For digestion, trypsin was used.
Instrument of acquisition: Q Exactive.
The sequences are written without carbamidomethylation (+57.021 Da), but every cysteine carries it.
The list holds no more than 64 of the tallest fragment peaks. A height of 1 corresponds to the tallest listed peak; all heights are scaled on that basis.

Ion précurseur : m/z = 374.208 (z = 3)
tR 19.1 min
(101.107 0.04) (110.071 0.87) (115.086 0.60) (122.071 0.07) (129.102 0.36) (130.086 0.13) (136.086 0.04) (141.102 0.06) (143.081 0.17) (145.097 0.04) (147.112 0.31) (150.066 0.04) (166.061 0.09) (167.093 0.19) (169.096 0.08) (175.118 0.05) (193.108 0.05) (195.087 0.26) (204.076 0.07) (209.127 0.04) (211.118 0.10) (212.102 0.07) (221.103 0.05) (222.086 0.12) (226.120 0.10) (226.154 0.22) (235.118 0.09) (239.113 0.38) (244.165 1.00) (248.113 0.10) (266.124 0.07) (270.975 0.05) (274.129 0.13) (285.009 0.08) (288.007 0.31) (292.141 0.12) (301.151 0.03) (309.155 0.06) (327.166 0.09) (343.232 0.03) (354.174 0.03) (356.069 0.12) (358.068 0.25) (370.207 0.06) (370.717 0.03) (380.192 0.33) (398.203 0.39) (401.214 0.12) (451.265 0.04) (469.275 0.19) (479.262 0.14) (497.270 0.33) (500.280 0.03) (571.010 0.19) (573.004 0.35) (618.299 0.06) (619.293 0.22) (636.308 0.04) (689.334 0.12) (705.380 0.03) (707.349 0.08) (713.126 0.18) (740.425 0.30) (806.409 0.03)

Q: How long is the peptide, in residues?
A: 12 residues.

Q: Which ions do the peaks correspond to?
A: 101.107 (immonium K), 110.071 (immonium H), 115.086 (a2), 129.102 (y1-H2O), 130.086 (y1-NH3), 143.081 (b2), 147.112 (y1), 226.120 (b3-H2O), 226.154 (y2-H2O), 244.165 (y2), 301.151 (internal AGTA), 327.166 (internal PAGT), 343.232 (y3), 354.174 (b8++), 370.717 (y8++), 398.203 (internal PAGTA), 497.270 (internal PAGTAV), 689.334 (b8-H2O), 707.349 (b8), 740.425 (y8)

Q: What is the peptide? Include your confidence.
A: AATHPAGTAVPK (0.99)

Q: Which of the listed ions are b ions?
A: b2 and b8.